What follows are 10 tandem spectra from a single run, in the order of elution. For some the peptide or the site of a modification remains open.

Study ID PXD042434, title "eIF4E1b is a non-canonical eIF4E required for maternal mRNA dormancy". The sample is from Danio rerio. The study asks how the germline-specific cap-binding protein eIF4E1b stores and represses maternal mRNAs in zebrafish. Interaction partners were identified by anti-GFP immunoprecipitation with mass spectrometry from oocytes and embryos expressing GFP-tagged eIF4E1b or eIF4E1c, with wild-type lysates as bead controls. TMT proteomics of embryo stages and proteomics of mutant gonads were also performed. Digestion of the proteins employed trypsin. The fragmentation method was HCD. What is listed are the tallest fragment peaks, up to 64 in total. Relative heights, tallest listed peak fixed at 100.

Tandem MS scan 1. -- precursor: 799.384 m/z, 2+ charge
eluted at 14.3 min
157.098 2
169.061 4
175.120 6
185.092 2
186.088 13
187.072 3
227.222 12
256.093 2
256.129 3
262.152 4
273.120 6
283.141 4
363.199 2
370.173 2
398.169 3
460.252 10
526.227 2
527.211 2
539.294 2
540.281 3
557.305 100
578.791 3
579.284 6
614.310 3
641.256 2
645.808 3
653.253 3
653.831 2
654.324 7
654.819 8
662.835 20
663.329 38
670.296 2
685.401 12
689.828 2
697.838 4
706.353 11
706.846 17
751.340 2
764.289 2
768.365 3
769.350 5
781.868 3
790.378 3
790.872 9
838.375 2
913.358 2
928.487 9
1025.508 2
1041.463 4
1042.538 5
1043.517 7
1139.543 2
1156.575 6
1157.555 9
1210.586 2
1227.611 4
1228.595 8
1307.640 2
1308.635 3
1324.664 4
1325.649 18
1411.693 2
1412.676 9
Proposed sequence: GQSPANN(deam)ENKPPTSR
Conf.: 0.45
Could also be: GQSPAN(deam)NENKPPTSR [0.30]
Positional isomers that this scan does not fully resolve.
What each peak is (first sequence):
157.098 2 "internal-SP-CO"
169.061 4 "b(2)-NH3"
175.120 6 "y(1)"
185.092 2 "internal-SP"
186.088 13 "b(2)"
187.072 3 "?"
227.222 12 "?"
256.093 2 "b(3)-NH3"
256.129 3 "internal-SPA"
262.152 4 "y(2)"
273.120 6 "b(3)"
283.141 4 "internal-PAN"
363.199 2 "y(3)"
370.173 2 "b(4)"
398.169 3 "internal-PANN(deam)"
460.252 10 "y(4)"
526.227 2 "?"
527.211 2 "internal-PANN(deam)E"
539.294 2 "y(5)-H2O"
540.281 3 "y(5)-NH3"
557.305 100 "y(5)"
578.791 3 "?"
579.284 6 "y(10)++"
614.310 3 "?"
641.256 2 "internal-PANN(deam)EN"
645.808 3 "?"
653.253 3 "b(7)-NH3"
653.831 2 "?"
654.324 7 "y(12)-H2O++"
654.819 8 "y(12)-NH3++"
662.835 20 "?"
663.329 38 "y(12)++"
670.296 2 "?"
685.401 12 "y(6)"
689.828 2 "?"
697.838 4 "y(13)-H2O++"
706.353 11 "?"
706.846 17 "y(13)++"
751.340 2 "?"
764.289 2 "?"
768.365 3 "?"
769.350 5 "?"
781.868 3 "?"
790.378 3 "p-H2O++"
790.872 9 "p-NH3++"
838.375 2 "?"
913.358 2 "?"
928.487 9 "y(8)"
1025.508 2 "y(9)-H2O"
1041.463 4 "b(10)"
1042.538 5 "?"
1043.517 7 "y(9)"
1139.543 2 "y(10)-H2O"
1156.575 6 "?"
1157.555 9 "y(10)"
1210.586 2 "y(11)-H2O"
1227.611 4 "?"
1228.595 8 "y(11)"
1307.640 2 "y(12)-H2O"
1308.635 3 "y(12)-H2O isotope"
1324.664 4 "?"
1325.649 18 "y(12)"
1411.693 2 "?"
1412.676 9 "y(13)"

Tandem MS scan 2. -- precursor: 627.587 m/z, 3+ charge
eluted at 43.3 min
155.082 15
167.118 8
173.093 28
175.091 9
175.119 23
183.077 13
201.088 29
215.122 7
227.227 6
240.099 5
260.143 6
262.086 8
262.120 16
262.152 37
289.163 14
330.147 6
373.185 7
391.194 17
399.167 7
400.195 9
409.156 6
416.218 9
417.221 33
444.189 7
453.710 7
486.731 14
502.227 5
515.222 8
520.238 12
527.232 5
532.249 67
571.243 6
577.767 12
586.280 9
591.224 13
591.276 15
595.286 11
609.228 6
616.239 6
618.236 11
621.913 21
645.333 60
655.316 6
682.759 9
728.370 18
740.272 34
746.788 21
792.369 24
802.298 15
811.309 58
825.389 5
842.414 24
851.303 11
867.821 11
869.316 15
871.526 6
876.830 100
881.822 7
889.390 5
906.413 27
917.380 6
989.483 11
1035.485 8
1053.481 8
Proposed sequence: KMEQESGSLEC(mmts)AEESR and a sodium ion in place of a proton (+21.982 Da), position not fixed by the fragments
Conf.: 0.40
What each peak is:
155.082 15 "?"
167.118 8 "?"
173.093 28 "internal-AE-CO"
175.091 9 "?"
175.119 23 "y(1)"
183.077 13 "internal-AE-H2O"
201.088 29 "internal-AE"
215.122 7 "?"
227.227 6 "?"
240.099 5 "?"
260.143 6 "b(2)"
262.086 8 "?"
262.120 16 "?"
262.152 37 "y(2)"
289.163 14 "?"
330.147 6 "?"
373.185 7 "y(3)-H2O"
391.194 17 "y(3)"
399.167 7 "?"
400.195 9 "?"
409.156 6 "?"
416.218 9 "?"
417.221 33 "?"
444.189 7 "?"
453.710 7 "?"
486.731 14 "?"
502.227 5 "y(4)-H2O"
515.222 8 "?"
520.238 12 "y(4)"
527.232 5 "?"
532.249 67 "?"
571.243 6 "b(10)++"
577.767 12 "?"
586.280 9 "?"
591.224 13 "?"
591.276 15 "y(5)"
595.286 11 "?"
609.228 6 "?"
616.239 6 "?"
618.236 11 "?"
621.913 21 "p-NH3+++"
645.333 60 "?"
655.316 6 "?"
682.759 9 "y(12)++"
728.370 18 "?"
740.272 34 "y(6)"
746.788 21 "y(13)++"
792.369 24 "?"
802.298 15 "y(14)-H2O++"
811.309 58 "y(14)++"
825.389 5 "?"
842.414 24 "?"
851.303 11 "y(7)-H2O"
867.821 11 "y(15)-H2O++"
869.316 15 "y(7)"
871.526 6 "?"
876.830 100 "y(15)++"
881.822 7 "?"
889.390 5 "?"
906.413 27 "?"
917.380 6 "?"
989.483 11 "?"
1035.485 8 "?"
1053.481 8 "?"

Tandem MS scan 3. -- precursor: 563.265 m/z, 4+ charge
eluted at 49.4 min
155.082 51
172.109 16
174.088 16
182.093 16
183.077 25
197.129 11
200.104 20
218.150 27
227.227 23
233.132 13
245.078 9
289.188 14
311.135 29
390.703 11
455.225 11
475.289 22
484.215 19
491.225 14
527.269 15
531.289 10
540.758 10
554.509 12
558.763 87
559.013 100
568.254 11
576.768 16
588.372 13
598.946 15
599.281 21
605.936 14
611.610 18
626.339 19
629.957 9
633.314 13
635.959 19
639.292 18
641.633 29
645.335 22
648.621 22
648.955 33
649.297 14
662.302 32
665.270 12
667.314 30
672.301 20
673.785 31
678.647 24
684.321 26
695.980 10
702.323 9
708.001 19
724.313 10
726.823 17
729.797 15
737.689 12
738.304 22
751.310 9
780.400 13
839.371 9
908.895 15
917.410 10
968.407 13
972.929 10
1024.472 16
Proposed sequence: no confident match

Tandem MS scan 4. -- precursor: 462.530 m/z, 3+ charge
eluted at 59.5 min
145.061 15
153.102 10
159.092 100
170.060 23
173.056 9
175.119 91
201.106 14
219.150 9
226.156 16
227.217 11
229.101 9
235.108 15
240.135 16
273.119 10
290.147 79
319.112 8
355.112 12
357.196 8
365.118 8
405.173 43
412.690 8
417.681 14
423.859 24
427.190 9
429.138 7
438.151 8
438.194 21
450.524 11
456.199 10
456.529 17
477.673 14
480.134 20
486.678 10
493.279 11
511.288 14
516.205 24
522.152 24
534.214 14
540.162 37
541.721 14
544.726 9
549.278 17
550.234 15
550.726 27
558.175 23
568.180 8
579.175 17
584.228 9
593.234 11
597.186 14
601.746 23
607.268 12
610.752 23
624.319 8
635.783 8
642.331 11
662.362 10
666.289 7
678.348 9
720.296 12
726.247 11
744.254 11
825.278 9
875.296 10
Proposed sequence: DGIKPMWEDDR with an aluminium ion in place of three protons (+23.958 Da); the site is not settled
Conf.: 0.90
Taxon: Danio rerio
What each peak is:
145.061 15 "a(2)"
153.102 10 "?"
159.092 100 "imm(W)"
170.060 23 "?"
173.056 9 "b(2)"
175.119 91 "y(1)"
201.106 14 "internal-PM-CO"
219.150 9 "?"
226.156 16 "internal-KP"
227.217 11 "?"
229.101 9 "internal-PM"
235.108 15 "?"
240.135 16 "?"
273.119 10 "y(2)-NH3"
290.147 79 "y(2)"
319.112 8 "?"
355.112 12 "?"
357.196 8 "internal-KPM"
365.118 8 "?"
405.173 43 "y(3)"
412.690 8 "?"
417.681 14 "?"
423.859 24 "?"
427.190 9 "?"
429.138 7 "?"
438.151 8 "y(6)++"
438.194 21 "?"
450.524 11 "?"
456.199 10 "?"
456.529 17 "p-H2O+++"
477.673 14 "y(7)-H2O++"
480.134 20 "?"
486.678 10 "y(7)++"
493.279 11 "b(5)-H2O"
511.288 14 "b(5)"
516.205 24 "?"
522.152 24 "?"
534.214 14 "?"
540.162 37 "y(4)-H2O"
541.721 14 "y(8)-H2O++"
544.726 9 "?"
549.278 17 "?"
550.234 15 "?"
550.726 27 "y(8)++"
558.175 23 "y(4)"
568.180 8 "internal-PMWE(al)"
579.175 17 "?"
584.228 9 "?"
593.234 11 "?"
597.186 14 "?"
601.746 23 "?"
607.268 12 "y(9)++"
610.752 23 "?"
624.319 8 "b(6)-H2O"
635.783 8 "y(10)++"
642.331 11 "b(6)"
662.362 10 "?"
666.289 7 "?"
678.348 9 "?"
720.296 12 "?"
726.247 11 "y(5)-H2O"
744.254 11 "y(5)"
825.278 9 "?"
875.296 10 "y(6)"

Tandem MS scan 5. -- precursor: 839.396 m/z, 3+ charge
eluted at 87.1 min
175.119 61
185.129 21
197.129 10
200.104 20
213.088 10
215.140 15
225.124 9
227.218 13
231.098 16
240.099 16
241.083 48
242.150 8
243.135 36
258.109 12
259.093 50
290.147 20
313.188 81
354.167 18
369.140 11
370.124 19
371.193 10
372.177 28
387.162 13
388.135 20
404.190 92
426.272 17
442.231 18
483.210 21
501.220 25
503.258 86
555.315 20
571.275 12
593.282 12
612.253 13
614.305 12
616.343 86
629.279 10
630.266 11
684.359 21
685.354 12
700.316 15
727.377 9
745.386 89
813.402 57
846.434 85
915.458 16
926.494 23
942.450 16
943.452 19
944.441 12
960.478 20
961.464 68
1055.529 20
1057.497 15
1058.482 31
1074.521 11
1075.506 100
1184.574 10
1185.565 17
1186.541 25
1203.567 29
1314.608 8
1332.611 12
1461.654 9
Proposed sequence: IAQLEEELEEEQNN(deam)TELVNDR
Conf.: 0.65
Could also be: IAQLEEELEEEQN(deam)NTELVNDR [0.30]
Positional isomers that this scan does not fully resolve.
Taxon: Danio rerio
What each peak is (first sequence):
175.119 61 "y(1)"
185.129 21 "b(2)"
197.129 10 "?"
200.104 20 "internal-AQ"
213.088 10 "internal-TE-H2O"
215.140 15 "internal-LE-CO"
225.124 9 "internal-LE-H2O"
227.218 13 "?"
231.098 16 "internal-TE"
240.099 16 "internal-EQ-H2O"
241.083 48 "internal-EE-H2O"
242.150 8 "internal-QL"
243.135 36 "internal-LE"
258.109 12 "internal-EQ"
259.093 50 "internal-EE"
290.147 20 "y(2)"
313.188 81 "b(3)"
354.167 18 "internal-LEE-H2O"
369.140 11 "?"
370.124 19 "internal-EEE-H2O"
371.193 10 "internal-QLE"
372.177 28 "internal-LEE"
387.162 13 "y(3)-NH3"
388.135 20 "internal-EEE"
404.190 92 "y(3)"
426.272 17 "b(4)"
442.231 18 "internal-AQLE"
483.210 21 "?"
501.220 25 "internal-LEEE"
503.258 86 "y(4)"
555.315 20 "b(5)"
571.275 12 "?"
593.282 12 "y(10)-H2O++"
612.253 13 "?"
614.305 12 "?"
616.343 86 "y(5)"
629.279 10 "?"
630.266 11 "?"
684.359 21 "b(6)"
685.354 12 "?"
700.316 15 "?"
727.377 9 "y(6)-H2O"
745.386 89 "y(6)"
813.402 57 "b(7)"
846.434 85 "y(7)"
915.458 16 "?"
926.494 23 "b(8)"
942.450 16 "?"
943.452 19 "y(8)-H2O"
944.441 12 "y(8)-NH3"
960.478 20 "?"
961.464 68 "y(8)"
1055.529 20 "b(9)"
1057.497 15 "y(9)-H2O"
1058.482 31 "y(9)-NH3"
1074.521 11 "?"
1075.506 100 "y(9)"
1184.574 10 "b(10)"
1185.565 17 "?"
1186.541 25 "y(10)-NH3"
1203.567 29 "y(10)"
1314.608 8 "y(11)-H2O"
1332.611 12 "y(11)"
1461.654 9 "y(12)"

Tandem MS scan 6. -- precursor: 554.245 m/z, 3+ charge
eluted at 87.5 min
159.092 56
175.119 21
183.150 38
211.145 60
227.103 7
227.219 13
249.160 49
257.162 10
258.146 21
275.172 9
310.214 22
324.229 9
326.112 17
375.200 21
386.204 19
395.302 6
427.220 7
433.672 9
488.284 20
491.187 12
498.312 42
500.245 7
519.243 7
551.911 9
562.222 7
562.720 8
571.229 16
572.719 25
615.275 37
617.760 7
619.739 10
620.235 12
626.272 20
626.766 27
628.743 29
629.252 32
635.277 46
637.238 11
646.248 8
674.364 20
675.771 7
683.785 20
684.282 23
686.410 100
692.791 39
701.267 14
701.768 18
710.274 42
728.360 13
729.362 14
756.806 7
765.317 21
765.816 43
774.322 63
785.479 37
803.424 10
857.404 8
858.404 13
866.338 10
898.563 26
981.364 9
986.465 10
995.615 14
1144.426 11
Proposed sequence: IYDWVEANLDEQK and a calcium ion in place of two protons (+37.947 Da), position not fixed by the fragments
Conf.: 0.35
What each peak is:
159.092 56 "imm(W)"
175.119 21 "?"
183.150 38 "?"
211.145 60 "?"
227.103 7 "?"
227.219 13 "?"
249.160 49 "a(2)"
257.162 10 "y(2)-H2O"
258.146 21 "y(2)-NH3"
275.172 9 "y(2)"
310.214 22 "?"
324.229 9 "?"
326.112 17 "?"
375.200 21 "?"
386.204 19 "y(3)-H2O"
395.302 6 "?"
427.220 7 "?"
433.672 9 "?"
488.284 20 "?"
491.187 12 "?"
498.312 42 "?"
500.245 7 "?"
519.243 7 "?"
551.911 9 "?"
562.222 7 "?"
562.720 8 "?"
571.229 16 "?"
572.719 25 "?"
615.275 37 "?"
617.760 7 "?"
619.739 10 "?"
620.235 12 "?"
626.272 20 "y(10)-H2O++"
626.766 27 "y(10)-NH3++"
628.743 29 "?"
629.252 32 "?"
635.277 46 "y(10)++"
637.238 11 "?"
646.248 8 "?"
674.364 20 "?"
675.771 7 "?"
683.785 20 "y(11)-H2O++"
684.282 23 "y(11)-NH3++"
686.410 100 "?"
692.791 39 "y(11)++"
701.267 14 "?"
701.768 18 "?"
710.274 42 "?"
728.360 13 "?"
729.362 14 "?"
756.806 7 "?"
765.317 21 "y(12)-H2O++"
765.816 43 "y(12)-NH3++"
774.322 63 "y(12)++"
785.479 37 "?"
803.424 10 "?"
857.404 8 "?"
858.404 13 "?"
866.338 10 "?"
898.563 26 "?"
981.364 9 "?"
986.465 10 "?"
995.615 14 "?"
1144.426 11 "?"

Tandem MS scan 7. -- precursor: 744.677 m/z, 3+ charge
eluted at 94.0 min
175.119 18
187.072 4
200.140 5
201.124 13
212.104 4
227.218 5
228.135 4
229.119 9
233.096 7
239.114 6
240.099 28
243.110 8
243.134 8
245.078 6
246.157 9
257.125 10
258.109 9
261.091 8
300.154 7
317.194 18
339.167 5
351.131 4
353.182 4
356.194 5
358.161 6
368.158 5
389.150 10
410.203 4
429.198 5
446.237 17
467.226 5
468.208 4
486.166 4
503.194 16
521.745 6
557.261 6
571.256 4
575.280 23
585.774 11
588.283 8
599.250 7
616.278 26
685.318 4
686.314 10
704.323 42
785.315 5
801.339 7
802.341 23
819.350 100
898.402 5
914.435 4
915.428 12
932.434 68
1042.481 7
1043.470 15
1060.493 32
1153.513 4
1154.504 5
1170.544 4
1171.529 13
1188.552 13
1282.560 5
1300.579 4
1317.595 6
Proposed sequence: MQ(deam)QNIADLEQQLDEEEAAR
Conf.: 0.95
Taxon: Danio rerio | Stretches of unproven order: M1-Q2, A6-D7
What each peak is:
175.119 18 "y(1)"
187.072 4 "internal-AD"
200.140 5 "internal-NI-CO"
201.124 13 "internal-DL-CO"
212.104 4 "?"
227.218 5 "?"
228.135 4 "internal-NI"
229.119 9 "internal-DL"
233.096 7 "a(2)"
239.114 6 "?"
240.099 28 "?"
243.110 8 "internal-QN"
243.134 8 "internal-LE"
245.078 6 "internal-DE"
246.157 9 "y(2)"
257.125 10 "internal-QQ"
258.109 9 "internal-Q(deam)Q"
261.091 8 "b(2)"
300.154 7 "internal-IAD"
317.194 18 "y(3)"
339.167 5 "?"
351.131 4 "?"
353.182 4 "?"
356.194 5 "internal-QNI"
358.161 6 "internal-DLE"
368.158 5 "?"
389.150 10 "b(3)"
410.203 4 "?"
429.198 5 "internal-ADLE"
446.237 17 "y(4)"
467.226 5 "?"
468.208 4 "?"
486.166 4 "b(4)-NH3"
503.194 16 "b(4)"
521.745 6 "y(9)-H2O++"
557.261 6 "?"
571.256 4 "?"
575.280 23 "y(5)"
585.774 11 "y(10)-H2O++"
588.283 8 "a(5)"
599.250 7 "b(5)-NH3"
616.278 26 "b(5)"
685.318 4 "?"
686.314 10 "y(6)-H2O"
704.323 42 "y(6)"
785.315 5 "b(7)-NH3"
801.339 7 "y(7)-H2O"
802.341 23 "b(7)"
819.350 100 "y(7)"
898.402 5 "b(8)-NH3"
914.435 4 "?"
915.428 12 "b(8)"
932.434 68 "y(8)"
1042.481 7 "y(9)-H2O"
1043.470 15 "y(9)-NH3"
1060.493 32 "y(9)"
1153.513 4 "?"
1154.504 5 "?"
1170.544 4 "y(10)-H2O"
1171.529 13 "y(10)-NH3"
1188.552 13 "y(10)"
1282.560 5 "?"
1300.579 4 "b(11)"
1317.595 6 "y(11)"

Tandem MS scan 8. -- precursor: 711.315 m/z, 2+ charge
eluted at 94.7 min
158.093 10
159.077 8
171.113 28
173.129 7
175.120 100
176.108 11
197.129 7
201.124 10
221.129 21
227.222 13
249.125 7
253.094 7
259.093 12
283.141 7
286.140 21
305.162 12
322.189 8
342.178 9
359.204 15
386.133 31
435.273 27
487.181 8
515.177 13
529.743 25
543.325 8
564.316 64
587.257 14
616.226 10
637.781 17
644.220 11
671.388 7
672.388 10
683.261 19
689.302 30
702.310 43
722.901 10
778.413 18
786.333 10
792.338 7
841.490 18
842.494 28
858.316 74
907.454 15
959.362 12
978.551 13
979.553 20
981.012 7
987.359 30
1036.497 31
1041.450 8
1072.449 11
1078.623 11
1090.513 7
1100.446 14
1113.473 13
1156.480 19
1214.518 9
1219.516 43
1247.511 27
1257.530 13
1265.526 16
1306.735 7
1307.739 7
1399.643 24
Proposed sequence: FTDEEVDELFR with a sodium ion in place of a proton (+21.982 Da); the site is not settled
Conf.: 0.90
What each peak is:
158.093 10 "y(1)-NH3"
159.077 8 "?"
171.113 28 "?"
173.129 7 "?"
175.120 100 "y(1)"
176.108 11 "?"
197.129 7 "?"
201.124 10 "?"
221.129 21 "a(2)"
227.222 13 "?"
249.125 7 "b(2)"
253.094 7 "?"
259.093 12 "internal-EE"
283.141 7 "?"
286.140 21 "?"
305.162 12 "y(2)-NH3"
322.189 8 "y(2)"
342.178 9 "?"
359.204 15 "?"
386.133 31 "b(3)"
435.273 27 "y(3)"
487.181 8 "a(4)"
515.177 13 "b(4)"
529.743 25 "?"
543.325 8 "?"
564.316 64 "y(4)"
587.257 14 "y(9)++"
616.226 10 "a(5)"
637.781 17 "y(10)++"
644.220 11 "b(5)"
671.388 7 "?"
672.388 10 "?"
683.261 19 "?"
689.302 30 "?"
702.310 43 "p-H2O++"
722.901 10 "?"
778.413 18 "y(6)"
786.333 10 "?"
792.338 7 "?"
841.490 18 "?"
842.494 28 "?"
858.316 74 "b(7)"
907.454 15 "y(7)"
959.362 12 "a(8)"
978.551 13 "?"
979.553 20 "?"
981.012 7 "?"
987.359 30 "b(8)"
1036.497 31 "y(8)"
1041.450 8 "?"
1072.449 11 "a(9)"
1078.623 11 "?"
1090.513 7 "?"
1100.446 14 "b(9)"
1113.473 13 "?"
1156.480 19 "y(9)-NH3"
1214.518 9 "?"
1219.516 43 "a(10)"
1247.511 27 "b(10)"
1257.530 13 "y(10)-NH3"
1265.526 16 "?"
1306.735 7 "?"
1307.739 7 "?"
1399.643 24 "?"

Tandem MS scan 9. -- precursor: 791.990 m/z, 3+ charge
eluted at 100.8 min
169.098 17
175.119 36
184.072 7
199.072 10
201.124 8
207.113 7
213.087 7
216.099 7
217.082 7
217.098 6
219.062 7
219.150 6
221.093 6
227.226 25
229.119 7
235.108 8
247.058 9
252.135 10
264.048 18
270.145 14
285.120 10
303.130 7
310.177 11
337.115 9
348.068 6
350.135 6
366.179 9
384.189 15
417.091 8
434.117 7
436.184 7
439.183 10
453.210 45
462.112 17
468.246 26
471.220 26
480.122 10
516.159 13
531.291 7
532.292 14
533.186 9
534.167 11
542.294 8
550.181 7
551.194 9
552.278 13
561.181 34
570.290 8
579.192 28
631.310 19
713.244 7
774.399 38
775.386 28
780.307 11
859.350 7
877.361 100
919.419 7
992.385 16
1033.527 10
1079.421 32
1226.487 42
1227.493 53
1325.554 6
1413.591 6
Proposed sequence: Q[+0.9840]SC[+45.9877]NVPATNSVFSDPC[+45.9877]YGTYK
Conf.: 0.75
Could also be: QSC[+45.9877]N[+0.9840]VPATNSVFSDPC[+45.9877]YGTYK [0.15]
Positional isomers that this scan does not fully resolve.
What each peak is (first sequence):
169.098 17 "?"
175.119 36 "?"
184.072 7 "?"
199.072 10 "b(2)-H2O"
201.124 8 "?"
207.113 7 "?"
213.087 7 "?"
216.099 7 "?"
217.082 7 "b(2)"
217.098 6 "?"
219.062 7 "?"
219.150 6 "?"
221.093 6 "?"
227.226 25 "?"
229.119 7 "?"
235.108 8 "?"
247.058 9 "?"
252.135 10 "internal-PAT-H2O"
264.048 18 "?"
270.145 14 "internal-PAT"
285.120 10 "internal-TNS-H2O"
303.130 7 "internal-TNS"
310.177 11 "y(2)"
337.115 9 "?"
348.068 6 "b(3)-H2O"
350.135 6 "internal-FSD"
366.179 9 "?"
384.189 15 "internal-PATN"
417.091 8 "?"
434.117 7 "?"
436.184 7 "?"
439.183 10 "y(7)++"
453.210 45 "?"
462.112 17 "b(4)-H2O"
468.246 26 "y(4)"
471.220 26 "internal-PATNS"
480.122 10 "b(4)"
516.159 13 "?"
531.291 7 "?"
532.292 14 "?"
533.186 9 "?"
534.167 11 "?"
542.294 8 "?"
550.181 7 "?"
551.194 9 "a(5)"
552.278 13 "?"
561.181 34 "b(5)-H2O"
570.290 8 "internal-PATNSV"
579.192 28 "b(5)"
631.310 19 "y(5)"
713.244 7 "?"
774.399 38 "?"
775.386 28 "?"
780.307 11 "y(6)"
859.350 7 "y(7)-H2O"
877.361 100 "y(7)"
919.419 7 "?"
992.385 16 "y(8)"
1033.527 10 "?"
1079.421 32 "y(9)"
1226.487 42 "y(10)"
1227.493 53 "y(10) isotope"
1325.554 6 "y(11)"
1413.591 6 "?"

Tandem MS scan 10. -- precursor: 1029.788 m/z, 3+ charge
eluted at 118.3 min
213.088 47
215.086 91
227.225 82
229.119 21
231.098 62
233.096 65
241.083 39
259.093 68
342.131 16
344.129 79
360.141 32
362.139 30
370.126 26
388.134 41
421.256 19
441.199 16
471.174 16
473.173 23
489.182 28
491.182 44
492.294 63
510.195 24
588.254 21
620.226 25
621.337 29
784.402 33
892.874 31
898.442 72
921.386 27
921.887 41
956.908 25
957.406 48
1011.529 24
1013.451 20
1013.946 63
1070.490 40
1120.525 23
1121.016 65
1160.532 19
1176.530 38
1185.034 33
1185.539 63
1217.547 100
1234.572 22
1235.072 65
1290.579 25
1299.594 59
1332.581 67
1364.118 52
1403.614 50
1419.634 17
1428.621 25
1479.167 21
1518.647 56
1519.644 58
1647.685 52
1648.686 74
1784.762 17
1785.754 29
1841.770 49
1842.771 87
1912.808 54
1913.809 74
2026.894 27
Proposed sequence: MTEEEVETLLAGHEDAN[+0.9840]GC[+45.9877]INYEAFVR
Conf.: 0.90
What each peak is:
213.088 47 "internal-TE-H2O"
215.086 91 "b(2)-H2O"
227.225 82 "?"
229.119 21 "internal-EV"
231.098 62 "internal-TE"
233.096 65 "b(2)"
241.083 39 "internal-EE-H2O"
259.093 68 "internal-EE"
342.131 16 "internal-TEE-H2O"
344.129 79 "b(3)-H2O"
360.141 32 "internal-TEE"
362.139 30 "b(3)"
370.126 26 "internal-EEE-H2O"
388.134 41 "internal-EEE"
421.256 19 "y(3)"
441.199 16 "?"
471.174 16 "?"
473.173 23 "b(4)-H2O"
489.182 28 "internal-TEEE"
491.182 44 "b(4)"
492.294 63 "y(4)"
510.195 24 "?"
588.254 21 "?"
620.226 25 "b(5)"
621.337 29 "y(5)"
784.402 33 "y(6)"
892.874 31 "y(15)++"
898.442 72 "y(7)"
921.386 27 "y(16)++"
921.887 41 "y(16)++ isotope"
956.908 25 "y(17)++"
957.406 48 "y(17)++ isotope"
1011.529 24 "y(8)"
1013.451 20 "y(18)++"
1013.946 63 "?"
1070.490 40 "?"
1120.525 23 "?"
1121.016 65 "?"
1160.532 19 "y(9)"
1176.530 38 "y(21)-NH3++"
1185.034 33 "y(21)++"
1185.539 63 "y(21)++ isotope"
1217.547 100 "y(10)"
1234.572 22 "y(22)++"
1235.072 65 "?"
1290.579 25 "y(23)-NH3++"
1299.594 59 "?"
1332.581 67 "y(11)"
1364.118 52 "?"
1403.614 50 "y(12)"
1419.634 17 "?"
1428.621 25 "?"
1479.167 21 "?"
1518.647 56 "y(13)"
1519.644 58 "y(13) isotope"
1647.685 52 "y(14)"
1648.686 74 "y(14) isotope"
1784.762 17 "?"
1785.754 29 "?"
1841.770 49 "y(16)"
1842.771 87 "y(16) isotope"
1912.808 54 "y(17)"
1913.809 74 "y(17) isotope"
2026.894 27 "?"